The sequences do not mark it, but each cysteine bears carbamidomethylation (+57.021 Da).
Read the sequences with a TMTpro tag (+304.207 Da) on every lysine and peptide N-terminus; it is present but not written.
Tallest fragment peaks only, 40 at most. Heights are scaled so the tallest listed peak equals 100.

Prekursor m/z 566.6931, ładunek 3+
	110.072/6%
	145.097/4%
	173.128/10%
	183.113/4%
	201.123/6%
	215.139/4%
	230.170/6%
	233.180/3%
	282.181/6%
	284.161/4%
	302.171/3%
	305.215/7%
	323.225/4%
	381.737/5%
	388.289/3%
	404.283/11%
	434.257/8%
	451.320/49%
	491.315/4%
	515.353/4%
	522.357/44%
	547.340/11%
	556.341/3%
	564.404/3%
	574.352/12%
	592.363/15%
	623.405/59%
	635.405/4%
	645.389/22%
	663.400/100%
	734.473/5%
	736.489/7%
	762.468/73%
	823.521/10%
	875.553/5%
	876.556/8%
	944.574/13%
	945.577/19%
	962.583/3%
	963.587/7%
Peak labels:
y1 +K 451.320
y2 +A 522.357
y3 +T 623.405
y4 +I 736.489
y5 +S 823.521
b1 +V 404.283
b2 +S 491.315
b3 +T 592.363
b4 +A 663.400
b5 +V 762.468
b6 +L 875.553
b7 +S 962.583
b3-H2O 574.352
b4-H2O 645.389
b7-H2O 944.574
a4 635.405
a5 734.473
int. LS-CO 173.128
int. LS-H2O 183.113
int. LS 201.123
int. IT 215.139
int. SIT-H2O 284.161
int. SIT 302.171
cleaved tag 305.215
Rank 1: VSTAVLSITAK - 0.99
Modified residues: only the fixed ones
Theoretical neutral mass: 1697.0584 Da
Precursor error: -0.6 ppm
Share of listed intensity explained: 83%
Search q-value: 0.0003
Residues whose order the peaks leave open: none

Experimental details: The sample is from Python bivittatus. Sample conditions: material: heart ventricle tissue; mixed: pooled feeding timepoints (TMT multiplex). The protein sample was treated with trypsin for digestion. The mass spectrometer used for acquisition was Q Exactive HF-X. Peaks come from MaxQuant's processed lists, in which most multiply charged fragments are given as 1+.